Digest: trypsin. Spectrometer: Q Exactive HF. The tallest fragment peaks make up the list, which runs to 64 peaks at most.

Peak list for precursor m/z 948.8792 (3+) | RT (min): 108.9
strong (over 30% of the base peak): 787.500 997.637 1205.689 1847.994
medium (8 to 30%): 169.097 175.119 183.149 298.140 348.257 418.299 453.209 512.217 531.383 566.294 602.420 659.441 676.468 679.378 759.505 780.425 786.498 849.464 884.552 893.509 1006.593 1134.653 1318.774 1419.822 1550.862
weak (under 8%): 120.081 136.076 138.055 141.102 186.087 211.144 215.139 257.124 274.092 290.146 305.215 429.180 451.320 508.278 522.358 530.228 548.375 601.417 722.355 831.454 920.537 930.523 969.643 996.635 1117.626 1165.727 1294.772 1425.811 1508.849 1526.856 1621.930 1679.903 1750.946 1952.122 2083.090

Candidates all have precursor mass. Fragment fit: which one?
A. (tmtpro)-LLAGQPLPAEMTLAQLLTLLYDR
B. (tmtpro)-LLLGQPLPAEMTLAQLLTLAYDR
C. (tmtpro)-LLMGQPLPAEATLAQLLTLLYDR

Candidate A, (tmtpro)-LLAGQPLPAEMTLAQLLTLLYDR. Matching b and y ions: 28 for A, 5 for B and 17 for C.

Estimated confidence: firm
Fragment annotation: {"y1": 175.119, "y2": 290.146, "y3": 453.209, "y4": 566.294, "y5": 679.378, "y6": 780.425, "y7": 893.509, "y8": 1006.593, "y9": 1134.653, "y10": 1205.689, "y11": 1318.774, "y12": 1419.822, "y13": 1550.862, "y14": 1679.903, "y15": 1750.946, "y16": 1847.994, "b1": 418.299, "b2": 531.383, "b3": 602.420, "b4": 659.441, "b5": 787.500, "b6": 884.552, "b7": 997.637, "b9": 1165.727, "b10": 1294.772, "b11": 1425.811, "b12": 1526.856, "b16": 1952.122, "y9-NH3": 1117.626, "y14-H2O^2": 831.454, "b12-H2O": 1508.849, "b13-H2O": 1621.930, "a5": 759.505, "a7": 969.643, "internal PA-CO": 141.102, "internal PA": 169.097, "internal PL-CO": 183.149, "internal GQ": 186.087, "internal PL": 211.144, "internal TL": 215.139, "internal AGQ": 257.124, "internal PAE": 298.140, "internal PAEM": 429.180, "internal PLPAE": 508.278, "internal PAEMT": 530.228, "imm. Y": 136.076, "intact tag": 305.215}